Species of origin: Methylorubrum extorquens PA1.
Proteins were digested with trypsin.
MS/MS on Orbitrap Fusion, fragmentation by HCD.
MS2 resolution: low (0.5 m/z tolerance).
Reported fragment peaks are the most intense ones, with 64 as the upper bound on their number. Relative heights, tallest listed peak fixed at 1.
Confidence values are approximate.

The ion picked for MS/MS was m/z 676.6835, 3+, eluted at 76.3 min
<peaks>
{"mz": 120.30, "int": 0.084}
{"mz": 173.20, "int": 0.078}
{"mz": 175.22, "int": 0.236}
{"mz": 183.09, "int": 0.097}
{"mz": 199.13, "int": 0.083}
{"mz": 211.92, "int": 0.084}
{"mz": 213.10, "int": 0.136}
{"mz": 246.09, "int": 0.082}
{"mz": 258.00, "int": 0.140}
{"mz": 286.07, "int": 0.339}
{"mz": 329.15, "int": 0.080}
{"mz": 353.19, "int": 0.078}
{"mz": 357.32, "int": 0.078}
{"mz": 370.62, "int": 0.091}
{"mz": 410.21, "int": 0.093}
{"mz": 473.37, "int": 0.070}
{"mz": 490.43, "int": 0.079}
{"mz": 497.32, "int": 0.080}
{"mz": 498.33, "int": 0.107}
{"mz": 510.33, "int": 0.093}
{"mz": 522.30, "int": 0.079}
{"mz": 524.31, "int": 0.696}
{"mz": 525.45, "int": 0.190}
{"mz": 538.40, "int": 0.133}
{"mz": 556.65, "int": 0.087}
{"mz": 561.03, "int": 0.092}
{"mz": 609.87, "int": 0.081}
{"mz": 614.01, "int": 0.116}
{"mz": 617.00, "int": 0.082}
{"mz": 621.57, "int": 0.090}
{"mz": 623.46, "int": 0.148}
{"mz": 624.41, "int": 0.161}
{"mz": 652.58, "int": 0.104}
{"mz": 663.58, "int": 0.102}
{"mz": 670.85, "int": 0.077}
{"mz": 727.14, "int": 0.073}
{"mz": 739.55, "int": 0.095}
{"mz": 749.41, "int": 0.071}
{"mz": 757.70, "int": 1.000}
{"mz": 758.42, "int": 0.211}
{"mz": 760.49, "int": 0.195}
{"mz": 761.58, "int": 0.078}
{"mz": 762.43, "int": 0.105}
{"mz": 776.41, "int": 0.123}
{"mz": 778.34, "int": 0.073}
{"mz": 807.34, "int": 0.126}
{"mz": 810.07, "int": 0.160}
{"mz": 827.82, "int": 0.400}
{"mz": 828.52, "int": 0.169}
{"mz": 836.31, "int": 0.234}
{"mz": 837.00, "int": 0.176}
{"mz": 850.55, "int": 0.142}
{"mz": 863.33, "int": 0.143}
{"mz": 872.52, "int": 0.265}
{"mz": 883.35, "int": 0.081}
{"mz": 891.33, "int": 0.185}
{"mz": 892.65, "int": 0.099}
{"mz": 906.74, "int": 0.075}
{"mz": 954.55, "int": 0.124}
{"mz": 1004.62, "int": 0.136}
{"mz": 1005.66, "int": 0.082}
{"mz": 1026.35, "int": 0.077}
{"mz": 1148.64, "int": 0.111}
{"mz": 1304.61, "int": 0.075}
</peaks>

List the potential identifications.
GDLAGTPLADLMLHVPHDR
How sure: 99%

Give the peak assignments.
b2: 173.20
y1: 175.22
b3: 286.07
b4: 357.32
y12(3+): 473.37
b6-H2O: 497.32
y4: 524.31
y4+i: 525.45
y10(2+): 617.00
y5: 623.46
y11(2+): 652.58
precursor-H2O(3+): 670.85
y13(2+): 757.70
y6: 760.49
y6+i: 761.58
y8: 1004.62
y8+i: 1005.66

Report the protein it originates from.
Transporter substrate-binding domain-containing protein (KEC54_07700, A0AAX3WLI3), residues 100 to 118; the same sequence is also encoded elsewhere (other genes: 1).

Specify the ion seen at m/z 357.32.
The identity of the m/z 357.32 peak is b4: the first 4 residues (GDLA), charge 1+.